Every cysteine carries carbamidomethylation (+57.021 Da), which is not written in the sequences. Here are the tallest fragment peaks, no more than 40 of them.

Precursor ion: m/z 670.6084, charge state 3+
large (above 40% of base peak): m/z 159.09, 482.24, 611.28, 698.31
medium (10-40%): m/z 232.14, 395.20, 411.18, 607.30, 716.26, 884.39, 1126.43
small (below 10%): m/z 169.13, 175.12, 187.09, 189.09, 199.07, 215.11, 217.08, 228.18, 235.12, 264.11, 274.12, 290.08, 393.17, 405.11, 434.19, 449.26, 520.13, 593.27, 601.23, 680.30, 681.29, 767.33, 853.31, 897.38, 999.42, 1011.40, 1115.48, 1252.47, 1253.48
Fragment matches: 698.31 (y6) | 159.09 (imm W) | 482.24 (y4) | 611.28 (y5) | 411.18 (b3) | 1126.43 (b9) | 884.39 (y7) | 395.20 (y3) | 716.26 (internal PVCEDD) | 607.30 (b5) | 232.14 (y2) | 767.33 (b6) | 274.12 (b2) | 999.42 (y8) | 175.12 (y1) | 520.13 (internal CEDD) | 393.17 (b3-H2O) | 680.30 (y6-H2O) | 189.09 (internal SE-CO) | 593.27 (y5-H2O) | 217.08 (internal SE) | 1011.40 (b8) | 601.23 (internal PVCED) | 235.12 (internal HP) | 290.08 (internal CE) | 434.19 (y7-NH3++) | 405.11 (internal CED) | 215.11 (y2-NH3) | 199.07 (internal SE-H2O)
Candidates, best first:
1. SWHPVCEDDWSESYGR | confident
Monoisotopic mass: 2008.8010 Da
Share of listed intensity explained: 90%
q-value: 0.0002
Neutral mass: 2008.803 Da
Order not fixed by the main ion series: S1-W2, P4-V5, E7-D8

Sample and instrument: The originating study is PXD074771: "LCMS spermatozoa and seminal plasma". The sample was taken from Equus caballus. Conditions of this sample: material: seminal plasma. Digestion protease: trypsin. Measured on Q Exactive HF (HCD).